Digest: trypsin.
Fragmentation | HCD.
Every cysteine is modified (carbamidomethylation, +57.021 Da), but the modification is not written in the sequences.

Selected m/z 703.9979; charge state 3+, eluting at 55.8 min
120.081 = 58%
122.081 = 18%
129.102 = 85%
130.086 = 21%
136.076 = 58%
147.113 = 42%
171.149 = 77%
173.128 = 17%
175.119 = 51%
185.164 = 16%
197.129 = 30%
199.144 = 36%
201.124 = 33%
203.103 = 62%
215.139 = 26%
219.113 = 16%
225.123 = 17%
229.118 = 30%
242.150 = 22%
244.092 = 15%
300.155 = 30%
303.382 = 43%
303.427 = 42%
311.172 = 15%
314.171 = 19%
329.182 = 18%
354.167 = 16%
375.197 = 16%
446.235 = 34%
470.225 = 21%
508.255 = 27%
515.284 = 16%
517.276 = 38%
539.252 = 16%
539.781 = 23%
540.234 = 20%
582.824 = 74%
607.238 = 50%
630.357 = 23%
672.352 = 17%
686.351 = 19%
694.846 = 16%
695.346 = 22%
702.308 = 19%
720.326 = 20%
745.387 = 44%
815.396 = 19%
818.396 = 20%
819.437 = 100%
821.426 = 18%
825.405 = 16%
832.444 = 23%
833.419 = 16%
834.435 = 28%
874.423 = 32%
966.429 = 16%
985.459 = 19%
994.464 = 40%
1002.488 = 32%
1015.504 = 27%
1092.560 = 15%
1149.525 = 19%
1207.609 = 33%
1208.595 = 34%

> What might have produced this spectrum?
QLEADYLQM[Oxidation]QEDLAAAER (confident)

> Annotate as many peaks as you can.
136.076 [immonium Y], 175.119 [y1+], 225.123 [b2-NH3+], 242.150 [b2+], 300.155 [internal-DLA], 314.171 [internal-LEA], 354.167 [b3-NH3+], 375.197 [y3+], 446.235 [y4+], 517.276 [y5+], 539.252 [b5-H2O+], 540.234 [b5-NH3+], 630.357 [y6+], 702.308 [b6-H2O+], 720.326 [b6+], 745.387 [y7+], 815.396 [b7-H2O+], 833.419 [b7+], 874.423 [y8+], 985.459 [y9-NH3+], 1002.488 [y9+], 1149.525 [y10+]

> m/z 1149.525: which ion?
m/z 1149.525 is assigned as y10+, that is, the last 10 residues (MQEDLAAAER), charge 1+.

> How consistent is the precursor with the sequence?
By calculation the m/z is 703.9968, which means an error of +1.6 ppm.

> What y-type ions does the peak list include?
y1, y3, y4, y5, y6, y7, y8, y9 and y10.

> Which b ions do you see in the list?
b2, b6 and b7.